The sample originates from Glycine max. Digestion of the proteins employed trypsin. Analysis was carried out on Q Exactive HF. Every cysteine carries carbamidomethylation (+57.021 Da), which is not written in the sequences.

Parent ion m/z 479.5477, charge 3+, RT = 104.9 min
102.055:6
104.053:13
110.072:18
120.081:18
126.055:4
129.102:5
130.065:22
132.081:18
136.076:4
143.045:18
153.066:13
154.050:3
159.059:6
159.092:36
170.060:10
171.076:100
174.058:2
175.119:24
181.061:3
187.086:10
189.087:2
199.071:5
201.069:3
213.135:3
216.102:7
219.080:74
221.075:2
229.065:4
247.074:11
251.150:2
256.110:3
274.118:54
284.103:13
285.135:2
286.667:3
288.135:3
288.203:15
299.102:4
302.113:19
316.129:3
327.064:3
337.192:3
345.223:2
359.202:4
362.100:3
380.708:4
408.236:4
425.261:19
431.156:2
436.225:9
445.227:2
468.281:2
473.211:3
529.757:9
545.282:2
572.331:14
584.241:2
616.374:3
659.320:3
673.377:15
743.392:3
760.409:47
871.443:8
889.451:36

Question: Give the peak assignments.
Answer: 102.055 = imm E, 104.053 = imm M, 110.072 = imm H, 120.081 = imm F, 159.092 = imm W, 171.076 = int(ST-H2O), 175.119 = y1, 189.087 = int(ST), 213.135 = y3++, 219.080 = a2, 229.065 = b2-H2O, 247.074 = b2, 251.150 = int(HL), 274.118 = int(DW-CO), 285.135 = int(FH), 286.667 = y4++, 288.135 = int(WE-CO), 288.203 = y2, 302.113 = int(DW), 316.129 = int(WE), 337.192 = y5++, 362.100 = b3, 380.708 = y6++, 408.236 = y3-NH3, 425.261 = y3, 431.156 = int(DWE), 436.225 = y7-H2O++, 445.227 = y7++, 473.211 = int(STFH), 529.757 = y8-NH3++, 572.331 = y4, 673.377 = y5, 760.409 = y6, 871.443 = y7-H2O, 889.451 = y7

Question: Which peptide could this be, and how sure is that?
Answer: DMDWESTFHLR
Probability: 99%